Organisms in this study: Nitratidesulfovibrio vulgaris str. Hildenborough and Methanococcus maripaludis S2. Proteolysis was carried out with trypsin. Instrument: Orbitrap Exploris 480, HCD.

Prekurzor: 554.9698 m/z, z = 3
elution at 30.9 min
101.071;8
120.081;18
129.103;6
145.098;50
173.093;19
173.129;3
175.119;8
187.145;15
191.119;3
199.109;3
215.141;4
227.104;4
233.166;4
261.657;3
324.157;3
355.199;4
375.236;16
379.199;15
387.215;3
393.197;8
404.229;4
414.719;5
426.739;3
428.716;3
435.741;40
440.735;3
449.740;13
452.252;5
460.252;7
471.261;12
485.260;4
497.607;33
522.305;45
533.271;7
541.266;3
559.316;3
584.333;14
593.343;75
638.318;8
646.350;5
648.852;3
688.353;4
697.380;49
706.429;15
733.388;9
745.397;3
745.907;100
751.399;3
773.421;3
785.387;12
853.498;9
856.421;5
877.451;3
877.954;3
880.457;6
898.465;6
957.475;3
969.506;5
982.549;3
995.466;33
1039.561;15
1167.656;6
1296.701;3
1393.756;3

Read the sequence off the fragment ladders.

With a charge of 3+, the precursor at m/z 554.9698 amounts to 1661.888 Da as a neutral molecule.

y series, read from the C-terminus, starting from water plus a proton (19.018):
y1 175.119: +156.101 = R
y3 375.236: +200.117 = a gap (could be L/I + S, or T + V, in either order)
y4 522.305: +147.069 = F
y5 593.343: +71.038 = A
y6 706.429: +113.086 = L/I
y7 853.498: +147.069 = F
y8 982.549: +129.051 = E
y9 1039.561: +57.012 = G
y10 1167.656: +128.095 = K
y11 1296.701: +129.045 = E
y12 1393.756: +97.055 = P
Delta (MH+ - last y): 269.14 = residues left unassigned

b ladder, starting at 1.007 for a proton, read from the N-terminus:
b2 173.093: +172.086 = a gap (could be A + T, in either order)
b? 957.475: +784.382 = residues left unassigned

Joining the ladders at b 173.093 and y 1393.756: 97.05 = P

From these steps alone: [172.086]PPEKGEFLAF[200.117]R. L = Leu or Ile.

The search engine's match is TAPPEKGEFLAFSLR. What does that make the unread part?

The gap of 172.086 is TA, calculated 172.085.
The gap of 200.117 is SL, calculated 200.116.
The whole peptide comes to 1661.878 Da, against 1661.888 measured.

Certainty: almost certain
Annotation:
imm(F)	120.081
a2	145.098
b2	173.093
y1	175.119
PE-28 internal	199.109
PE internal	227.104
y4^2	261.657
PPE internal	324.157
PEK internal	355.199
y3	375.236
PPEK internal	452.252
y13^3	497.607
y4	522.305
PEKGE internal	541.266
y10^2	584.333
y5	593.343
PPEKGE internal	638.318
y11^2	648.852
b13^2	688.353
y12^2	697.380
y6	706.429
y13^2	745.907
y7	853.498
b9	957.475
y8	982.549
y9	1039.561
y10	1167.656
y11	1296.701
y12	1393.756